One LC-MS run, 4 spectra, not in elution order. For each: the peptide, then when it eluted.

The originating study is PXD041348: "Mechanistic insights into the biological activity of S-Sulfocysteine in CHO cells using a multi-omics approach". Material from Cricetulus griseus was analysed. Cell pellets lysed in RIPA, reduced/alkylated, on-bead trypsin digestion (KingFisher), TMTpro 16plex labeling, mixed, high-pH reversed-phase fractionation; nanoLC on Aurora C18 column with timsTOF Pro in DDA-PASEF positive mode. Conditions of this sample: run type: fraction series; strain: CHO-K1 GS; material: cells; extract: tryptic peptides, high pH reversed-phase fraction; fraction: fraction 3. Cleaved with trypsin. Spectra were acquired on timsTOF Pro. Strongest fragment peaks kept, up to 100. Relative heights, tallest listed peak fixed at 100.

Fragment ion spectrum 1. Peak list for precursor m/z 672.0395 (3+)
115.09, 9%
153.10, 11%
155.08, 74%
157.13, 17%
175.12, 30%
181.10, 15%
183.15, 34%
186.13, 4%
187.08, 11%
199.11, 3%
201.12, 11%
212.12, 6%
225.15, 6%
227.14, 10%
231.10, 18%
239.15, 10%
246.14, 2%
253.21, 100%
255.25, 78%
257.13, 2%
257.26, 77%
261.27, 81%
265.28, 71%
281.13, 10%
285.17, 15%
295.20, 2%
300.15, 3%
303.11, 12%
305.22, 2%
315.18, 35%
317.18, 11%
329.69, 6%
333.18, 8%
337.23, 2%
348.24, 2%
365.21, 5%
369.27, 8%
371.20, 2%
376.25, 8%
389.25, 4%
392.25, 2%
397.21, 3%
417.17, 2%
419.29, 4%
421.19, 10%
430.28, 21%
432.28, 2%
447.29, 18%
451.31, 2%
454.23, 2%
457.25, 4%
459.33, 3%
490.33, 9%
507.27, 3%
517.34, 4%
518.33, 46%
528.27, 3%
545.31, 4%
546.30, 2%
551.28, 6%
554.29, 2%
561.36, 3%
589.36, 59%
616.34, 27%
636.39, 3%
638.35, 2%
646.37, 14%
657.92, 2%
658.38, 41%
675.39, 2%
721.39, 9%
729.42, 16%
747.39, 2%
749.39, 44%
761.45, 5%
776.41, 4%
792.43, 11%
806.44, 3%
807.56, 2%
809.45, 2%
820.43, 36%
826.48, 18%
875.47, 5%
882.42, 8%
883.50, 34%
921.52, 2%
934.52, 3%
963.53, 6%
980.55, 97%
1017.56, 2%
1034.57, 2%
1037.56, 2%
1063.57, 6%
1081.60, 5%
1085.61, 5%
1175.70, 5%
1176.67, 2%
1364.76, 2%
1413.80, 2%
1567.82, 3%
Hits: {"(+304.21)-AAAAC(+57.02)ALTPGPLADLAAR": "secure"}
Peaks accounted for: 175.12 is y1, 300.15 is LAD internal, 303.11 is AAC(+57.02) internal, 365.21 is y7^2+, 376.25 is b1, 397.21 is PLAD internal, 419.29 is a2, 430.28 is y4, 447.29 is b2, 490.33 is a3, 518.33 is b3, 528.27 is y5-NH3, 545.31 is y5, 551.28 is PGPLAD internal, 589.36 is b4, 616.34 is y6, 729.42 is y7, 749.39 is b5, 792.43 is a6, 809.45 is y8-NH3, 820.43 is b6, 826.48 is y8, 883.50 is y9, 963.53 is y10-NH3, 980.55 is y10, 1034.57 is b8, 1063.57 is y11-H2O, 1081.60 is y11, 1176.67 is y12-H2O, 1567.82 is y16
Recorded at 128.4 min

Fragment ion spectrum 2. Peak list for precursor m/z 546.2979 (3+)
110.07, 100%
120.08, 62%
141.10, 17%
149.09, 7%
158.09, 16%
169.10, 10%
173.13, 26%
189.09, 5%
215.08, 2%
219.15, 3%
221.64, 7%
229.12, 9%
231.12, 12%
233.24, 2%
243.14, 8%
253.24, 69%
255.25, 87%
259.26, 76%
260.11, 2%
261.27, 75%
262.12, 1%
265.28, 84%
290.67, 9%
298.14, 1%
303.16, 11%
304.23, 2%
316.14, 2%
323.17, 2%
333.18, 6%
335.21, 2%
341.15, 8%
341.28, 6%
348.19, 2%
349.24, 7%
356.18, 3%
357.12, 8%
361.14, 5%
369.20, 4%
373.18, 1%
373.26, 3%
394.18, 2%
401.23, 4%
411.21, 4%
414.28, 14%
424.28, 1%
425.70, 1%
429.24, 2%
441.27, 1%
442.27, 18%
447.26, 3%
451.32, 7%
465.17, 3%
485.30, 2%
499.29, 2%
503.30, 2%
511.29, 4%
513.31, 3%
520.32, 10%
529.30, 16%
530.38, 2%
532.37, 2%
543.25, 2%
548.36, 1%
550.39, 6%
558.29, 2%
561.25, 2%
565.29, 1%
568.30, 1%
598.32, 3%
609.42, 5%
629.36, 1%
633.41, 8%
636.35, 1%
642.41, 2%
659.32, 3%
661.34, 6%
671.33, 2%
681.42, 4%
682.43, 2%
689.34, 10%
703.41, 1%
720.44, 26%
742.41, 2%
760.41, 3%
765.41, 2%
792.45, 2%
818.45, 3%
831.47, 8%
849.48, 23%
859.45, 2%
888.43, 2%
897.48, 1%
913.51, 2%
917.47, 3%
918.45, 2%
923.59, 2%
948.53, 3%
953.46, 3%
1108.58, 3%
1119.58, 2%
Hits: {"(+304.21)-HSC(+57.02)VESLFVVR": "secure"}
Peaks accounted for: 110.07 is imm. H, 120.08 is imm. F, 158.09 is y1-NH3, 221.64 is b1^2+, 348.19 is SLF internal, 373.26 is y3, 414.28 is a1, 429.24 is VESL internal, 442.27 is b1, 447.26 is SLFV internal, 503.30 is y4-NH3, 511.29 is b2-H2O, 520.32 is y4, 529.30 is b2, 633.41 is y5, 661.34 is a3, 671.33 is b3-H2O, 689.34 is b3, 703.41 is y6-NH3, 720.44 is y6, 831.47 is y7-H2O, 849.48 is y7, 1108.58 is y9
Recorded at 95.1 min

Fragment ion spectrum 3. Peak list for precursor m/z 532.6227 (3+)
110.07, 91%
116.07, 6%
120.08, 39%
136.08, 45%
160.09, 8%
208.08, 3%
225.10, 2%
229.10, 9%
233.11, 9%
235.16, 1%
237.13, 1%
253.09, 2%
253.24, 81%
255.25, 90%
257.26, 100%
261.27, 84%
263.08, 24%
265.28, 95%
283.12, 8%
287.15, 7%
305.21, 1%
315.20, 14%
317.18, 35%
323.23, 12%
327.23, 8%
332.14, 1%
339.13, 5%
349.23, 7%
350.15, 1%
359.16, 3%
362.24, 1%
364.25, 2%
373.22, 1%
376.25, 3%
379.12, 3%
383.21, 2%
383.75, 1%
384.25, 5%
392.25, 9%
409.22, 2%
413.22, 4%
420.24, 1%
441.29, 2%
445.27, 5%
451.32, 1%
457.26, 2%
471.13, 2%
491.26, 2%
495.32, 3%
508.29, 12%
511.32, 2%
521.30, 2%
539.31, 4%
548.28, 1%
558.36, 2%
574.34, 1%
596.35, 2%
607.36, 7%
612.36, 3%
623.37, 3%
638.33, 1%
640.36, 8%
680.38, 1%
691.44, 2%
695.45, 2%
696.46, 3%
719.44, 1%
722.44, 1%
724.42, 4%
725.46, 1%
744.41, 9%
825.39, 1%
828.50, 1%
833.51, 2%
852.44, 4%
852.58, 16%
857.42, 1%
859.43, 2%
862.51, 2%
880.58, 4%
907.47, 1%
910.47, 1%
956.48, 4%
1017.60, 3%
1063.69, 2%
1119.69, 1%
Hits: {"(+304.21)-SFTPDHVVYAR": "secure"}
Peaks accounted for: 110.07 is imm. H, 120.08 is imm. F, 136.08 is imm. Y, 305.21 is cleaved tag, 364.25 is a1, 392.25 is b1, 409.22 is y3, 491.26 is y4-NH3, 508.29 is y4, 511.32 is a2, 521.30 is b2-H2O, 539.31 is b2, 548.28 is PDHVV internal, 607.36 is y5, 612.36 is a3, 640.36 is b3, 744.41 is y6, 852.44 is b5, 859.43 is y7, 956.48 is y8
Recorded at 76.2 min

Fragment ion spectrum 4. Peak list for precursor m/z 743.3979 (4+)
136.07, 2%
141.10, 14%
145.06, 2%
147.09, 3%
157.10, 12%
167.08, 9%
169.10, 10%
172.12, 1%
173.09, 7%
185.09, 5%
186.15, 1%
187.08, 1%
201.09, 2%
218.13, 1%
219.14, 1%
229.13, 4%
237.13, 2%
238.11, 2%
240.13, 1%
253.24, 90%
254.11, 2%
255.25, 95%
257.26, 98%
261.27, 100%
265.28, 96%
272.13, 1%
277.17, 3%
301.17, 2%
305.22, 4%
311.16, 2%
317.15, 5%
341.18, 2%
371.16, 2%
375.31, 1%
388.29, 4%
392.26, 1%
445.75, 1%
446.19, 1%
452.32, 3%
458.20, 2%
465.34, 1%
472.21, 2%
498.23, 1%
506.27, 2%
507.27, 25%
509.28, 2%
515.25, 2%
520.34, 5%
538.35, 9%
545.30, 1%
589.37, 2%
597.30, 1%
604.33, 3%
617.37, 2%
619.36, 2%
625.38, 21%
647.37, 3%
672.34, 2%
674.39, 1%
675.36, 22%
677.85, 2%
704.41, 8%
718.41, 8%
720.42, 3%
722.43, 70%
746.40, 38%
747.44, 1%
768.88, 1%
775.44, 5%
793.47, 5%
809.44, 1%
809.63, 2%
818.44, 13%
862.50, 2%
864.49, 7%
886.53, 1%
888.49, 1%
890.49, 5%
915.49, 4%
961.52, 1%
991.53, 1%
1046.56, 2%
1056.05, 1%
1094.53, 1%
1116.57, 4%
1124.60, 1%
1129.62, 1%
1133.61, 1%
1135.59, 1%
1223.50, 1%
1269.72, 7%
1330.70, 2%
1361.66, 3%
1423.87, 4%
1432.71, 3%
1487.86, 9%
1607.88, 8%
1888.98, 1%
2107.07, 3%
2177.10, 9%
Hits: {"(+304.21)-SDPAAPASDSK(+304.21)PSSAEAAPSSK(+304.21)": "secure"}
Peaks accounted for: 240.13 is PAA internal, 371.16 is PASD internal, 507.27 is b2, 520.34 is y2-H2O, 538.35 is y2, 604.33 is b3, 625.38 is y3, 647.37 is a4, 675.36 is b4, 718.41 is a5, 722.43 is y4, 746.40 is b5, 793.47 is y5, 809.44 is b11-H2O^2+, 818.44 is b11^2+, 890.49 is PASDSK(+304.21) internal, 1056.05 is y16-NH3^2+, 1133.61 is y9-H2O, 1888.98 is b14-H2O, 2107.07 is b16
Recorded at 68.9 min